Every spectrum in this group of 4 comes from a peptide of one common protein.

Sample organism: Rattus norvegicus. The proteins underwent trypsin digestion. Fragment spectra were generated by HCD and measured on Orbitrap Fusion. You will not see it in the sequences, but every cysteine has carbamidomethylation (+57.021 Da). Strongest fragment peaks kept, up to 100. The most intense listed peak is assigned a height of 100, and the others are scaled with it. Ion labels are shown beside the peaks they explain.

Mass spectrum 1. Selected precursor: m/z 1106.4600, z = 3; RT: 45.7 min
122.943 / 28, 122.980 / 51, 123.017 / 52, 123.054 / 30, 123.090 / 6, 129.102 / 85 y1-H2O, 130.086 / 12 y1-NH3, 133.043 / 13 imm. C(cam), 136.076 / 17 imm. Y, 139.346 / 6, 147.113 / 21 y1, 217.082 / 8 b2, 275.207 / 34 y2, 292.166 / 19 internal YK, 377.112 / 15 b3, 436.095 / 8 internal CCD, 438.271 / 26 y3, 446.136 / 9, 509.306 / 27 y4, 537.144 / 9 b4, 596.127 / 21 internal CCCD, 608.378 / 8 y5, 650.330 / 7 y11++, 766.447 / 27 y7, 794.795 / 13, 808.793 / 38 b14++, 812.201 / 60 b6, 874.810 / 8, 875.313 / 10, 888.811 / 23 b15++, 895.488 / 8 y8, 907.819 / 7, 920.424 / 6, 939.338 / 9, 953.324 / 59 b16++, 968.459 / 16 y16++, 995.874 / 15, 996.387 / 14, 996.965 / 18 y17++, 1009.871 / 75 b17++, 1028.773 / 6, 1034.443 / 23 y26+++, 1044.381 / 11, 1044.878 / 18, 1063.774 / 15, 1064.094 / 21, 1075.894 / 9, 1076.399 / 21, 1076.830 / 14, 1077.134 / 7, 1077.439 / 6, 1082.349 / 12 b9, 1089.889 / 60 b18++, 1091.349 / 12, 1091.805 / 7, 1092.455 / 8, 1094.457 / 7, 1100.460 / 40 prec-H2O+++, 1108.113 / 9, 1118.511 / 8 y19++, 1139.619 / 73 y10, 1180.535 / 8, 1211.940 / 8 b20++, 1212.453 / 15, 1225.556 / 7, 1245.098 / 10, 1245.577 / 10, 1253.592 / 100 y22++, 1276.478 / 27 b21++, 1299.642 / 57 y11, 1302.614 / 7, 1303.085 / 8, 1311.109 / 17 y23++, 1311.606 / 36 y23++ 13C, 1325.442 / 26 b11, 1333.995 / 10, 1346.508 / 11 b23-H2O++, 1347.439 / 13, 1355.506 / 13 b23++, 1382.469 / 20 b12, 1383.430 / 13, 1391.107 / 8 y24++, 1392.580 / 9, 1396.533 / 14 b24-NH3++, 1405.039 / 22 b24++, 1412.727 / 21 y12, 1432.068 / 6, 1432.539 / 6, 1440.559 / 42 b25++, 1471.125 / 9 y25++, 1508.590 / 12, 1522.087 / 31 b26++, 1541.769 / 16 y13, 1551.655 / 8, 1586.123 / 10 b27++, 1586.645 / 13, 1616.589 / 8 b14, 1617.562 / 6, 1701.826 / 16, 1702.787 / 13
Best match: SECCCDGGRGWGPHCEICPFEGTVAYKK 0.99

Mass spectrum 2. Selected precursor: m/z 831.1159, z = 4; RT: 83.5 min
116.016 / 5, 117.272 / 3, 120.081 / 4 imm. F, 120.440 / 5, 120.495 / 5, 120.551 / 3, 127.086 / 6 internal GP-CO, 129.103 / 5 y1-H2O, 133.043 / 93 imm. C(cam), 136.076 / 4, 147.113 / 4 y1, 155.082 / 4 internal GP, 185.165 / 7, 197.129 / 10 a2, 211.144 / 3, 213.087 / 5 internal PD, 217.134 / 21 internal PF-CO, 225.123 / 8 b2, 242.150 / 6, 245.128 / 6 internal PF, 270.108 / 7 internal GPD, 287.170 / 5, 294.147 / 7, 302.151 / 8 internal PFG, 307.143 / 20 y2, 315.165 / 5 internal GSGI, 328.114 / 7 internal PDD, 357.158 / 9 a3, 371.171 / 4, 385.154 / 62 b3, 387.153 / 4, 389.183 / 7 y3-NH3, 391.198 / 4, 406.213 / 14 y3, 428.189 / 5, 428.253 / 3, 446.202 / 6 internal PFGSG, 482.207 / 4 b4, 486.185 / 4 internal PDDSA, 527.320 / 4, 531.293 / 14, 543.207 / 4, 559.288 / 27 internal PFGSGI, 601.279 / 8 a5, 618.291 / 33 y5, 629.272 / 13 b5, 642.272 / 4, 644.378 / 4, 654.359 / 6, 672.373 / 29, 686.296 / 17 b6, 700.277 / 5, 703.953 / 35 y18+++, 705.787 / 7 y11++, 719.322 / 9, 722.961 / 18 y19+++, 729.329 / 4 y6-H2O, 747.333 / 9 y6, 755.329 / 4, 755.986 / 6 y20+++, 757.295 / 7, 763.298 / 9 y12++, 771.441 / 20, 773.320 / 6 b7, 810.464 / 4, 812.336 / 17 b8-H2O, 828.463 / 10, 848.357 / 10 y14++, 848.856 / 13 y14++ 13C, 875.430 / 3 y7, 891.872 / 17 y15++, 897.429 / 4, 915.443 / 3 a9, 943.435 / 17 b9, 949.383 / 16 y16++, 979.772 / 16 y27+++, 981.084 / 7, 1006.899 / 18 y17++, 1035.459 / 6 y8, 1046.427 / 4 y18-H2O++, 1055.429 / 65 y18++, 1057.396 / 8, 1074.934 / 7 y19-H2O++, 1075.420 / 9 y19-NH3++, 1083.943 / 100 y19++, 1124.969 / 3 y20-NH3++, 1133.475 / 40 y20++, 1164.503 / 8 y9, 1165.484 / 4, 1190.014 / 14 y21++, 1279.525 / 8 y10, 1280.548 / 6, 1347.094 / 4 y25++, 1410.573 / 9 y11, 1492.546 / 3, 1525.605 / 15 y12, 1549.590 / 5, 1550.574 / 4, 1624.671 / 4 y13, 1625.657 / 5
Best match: (pyro)-QICPFGSGIIVGPDDSAVDMDECKEPDVCK 0.99

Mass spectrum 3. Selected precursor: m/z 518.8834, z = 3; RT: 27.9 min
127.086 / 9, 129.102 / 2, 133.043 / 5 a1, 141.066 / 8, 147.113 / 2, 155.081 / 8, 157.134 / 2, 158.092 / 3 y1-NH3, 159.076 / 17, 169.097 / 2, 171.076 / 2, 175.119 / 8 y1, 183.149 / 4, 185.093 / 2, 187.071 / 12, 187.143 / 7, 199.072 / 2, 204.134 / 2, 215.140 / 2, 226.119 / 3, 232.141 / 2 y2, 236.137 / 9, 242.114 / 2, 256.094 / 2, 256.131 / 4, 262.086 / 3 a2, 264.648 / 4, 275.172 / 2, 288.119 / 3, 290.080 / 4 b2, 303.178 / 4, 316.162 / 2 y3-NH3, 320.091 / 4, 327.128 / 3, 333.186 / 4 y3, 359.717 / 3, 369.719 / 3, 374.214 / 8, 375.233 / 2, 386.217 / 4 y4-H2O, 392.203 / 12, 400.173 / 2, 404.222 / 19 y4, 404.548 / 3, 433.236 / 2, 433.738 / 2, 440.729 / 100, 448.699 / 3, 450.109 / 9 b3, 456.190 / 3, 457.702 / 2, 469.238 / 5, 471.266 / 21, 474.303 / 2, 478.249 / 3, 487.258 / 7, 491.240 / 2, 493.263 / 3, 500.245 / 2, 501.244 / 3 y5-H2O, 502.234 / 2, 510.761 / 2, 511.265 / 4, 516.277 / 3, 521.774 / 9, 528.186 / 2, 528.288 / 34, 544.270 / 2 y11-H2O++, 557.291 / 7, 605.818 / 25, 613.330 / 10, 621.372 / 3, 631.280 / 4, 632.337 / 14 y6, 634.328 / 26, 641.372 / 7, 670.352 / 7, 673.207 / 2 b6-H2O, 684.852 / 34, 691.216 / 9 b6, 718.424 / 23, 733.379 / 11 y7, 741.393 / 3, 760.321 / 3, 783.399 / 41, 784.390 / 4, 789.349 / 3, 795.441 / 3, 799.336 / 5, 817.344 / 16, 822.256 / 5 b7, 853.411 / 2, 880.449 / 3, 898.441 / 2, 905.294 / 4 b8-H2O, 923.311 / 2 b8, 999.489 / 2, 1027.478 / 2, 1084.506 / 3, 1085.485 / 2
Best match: CECPSGMTLDATGR 0.99

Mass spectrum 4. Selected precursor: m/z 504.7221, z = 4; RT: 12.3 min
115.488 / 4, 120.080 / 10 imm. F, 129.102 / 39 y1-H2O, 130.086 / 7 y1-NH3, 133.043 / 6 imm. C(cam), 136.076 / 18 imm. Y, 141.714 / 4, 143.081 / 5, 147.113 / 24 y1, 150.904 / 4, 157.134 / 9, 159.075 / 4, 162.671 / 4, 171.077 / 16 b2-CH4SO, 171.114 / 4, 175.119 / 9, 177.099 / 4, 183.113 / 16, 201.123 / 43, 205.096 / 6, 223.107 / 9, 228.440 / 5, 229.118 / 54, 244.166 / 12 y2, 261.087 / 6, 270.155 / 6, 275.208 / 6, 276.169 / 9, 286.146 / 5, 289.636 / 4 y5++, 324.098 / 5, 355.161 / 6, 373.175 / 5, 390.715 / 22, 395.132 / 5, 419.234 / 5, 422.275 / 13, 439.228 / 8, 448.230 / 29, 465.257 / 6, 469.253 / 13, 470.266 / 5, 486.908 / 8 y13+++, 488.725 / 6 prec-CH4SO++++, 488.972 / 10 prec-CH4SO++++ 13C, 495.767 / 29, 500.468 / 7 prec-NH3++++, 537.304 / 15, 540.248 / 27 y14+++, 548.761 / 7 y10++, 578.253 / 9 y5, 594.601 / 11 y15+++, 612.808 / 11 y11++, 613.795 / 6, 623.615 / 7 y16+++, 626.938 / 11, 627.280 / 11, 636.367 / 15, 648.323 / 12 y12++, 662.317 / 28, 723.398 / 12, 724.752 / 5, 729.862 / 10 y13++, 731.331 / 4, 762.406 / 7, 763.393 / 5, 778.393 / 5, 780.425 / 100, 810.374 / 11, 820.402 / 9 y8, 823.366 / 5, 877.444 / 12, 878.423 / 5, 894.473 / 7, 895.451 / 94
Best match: M(ox)SYCYAKFEGGKCSSPK 0.99
Looks chimeric with: LDGSVDFKK (2+, m/z 504.77): 229.118 b2, 275.208 y2, 422.275 y3, 537.304 y4, 636.367 y5, 723.398 y6, 780.425 y7, 895.451 y8

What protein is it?
Fibrillin-1 (Fbn1, A6HPX0).